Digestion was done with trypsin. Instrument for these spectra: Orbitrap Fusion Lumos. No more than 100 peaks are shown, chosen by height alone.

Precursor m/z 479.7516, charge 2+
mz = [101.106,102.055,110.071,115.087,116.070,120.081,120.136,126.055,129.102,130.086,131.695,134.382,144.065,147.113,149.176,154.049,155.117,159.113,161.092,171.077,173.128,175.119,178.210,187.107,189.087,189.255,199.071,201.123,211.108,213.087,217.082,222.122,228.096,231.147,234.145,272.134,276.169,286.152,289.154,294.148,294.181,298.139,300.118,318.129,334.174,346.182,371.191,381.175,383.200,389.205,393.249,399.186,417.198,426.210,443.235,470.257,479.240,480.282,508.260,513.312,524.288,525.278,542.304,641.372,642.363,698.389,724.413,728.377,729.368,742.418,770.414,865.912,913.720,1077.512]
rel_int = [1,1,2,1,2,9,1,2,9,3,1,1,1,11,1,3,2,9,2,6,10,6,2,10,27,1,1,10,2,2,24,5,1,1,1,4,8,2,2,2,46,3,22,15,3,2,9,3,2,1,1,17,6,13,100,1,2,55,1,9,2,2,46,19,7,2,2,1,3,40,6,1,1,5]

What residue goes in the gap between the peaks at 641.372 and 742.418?
The peaks are 101.046 apart, matching threonine (T) with residue mass 101.048.

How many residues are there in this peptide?
Peptide length = 9 residues.

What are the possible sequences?
* SETVVPGNR (near certain, 99%)

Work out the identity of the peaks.
y4 = 443.235, y5 = 542.304, y7 = 742.418, a2 = 189.087, b2 = 217.082, b3-H2O = 300.118, y6 = 641.372, b4-H2O = 399.186, b3 = 318.129, y4-NH3 = 426.210, internal TV = 201.123, internal TV-CO = 173.128, b4 = 417.198, y1 = 175.119, y4 2+ = 222.122, y2-NH3 = 272.134, y3 = 346.182, y5-NH3 = 525.278, y7-H2O = 724.413, a4 = 389.205, b2-H2O = 199.071, immonium E = 102.055

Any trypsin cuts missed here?
It has none.

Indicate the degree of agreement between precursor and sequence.
Theory gives m/z 479.7513; the error is then +0.7 ppm.

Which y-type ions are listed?
y1, y3, y4, y5, y6 and y7.

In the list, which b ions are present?
b2, b3 and b4.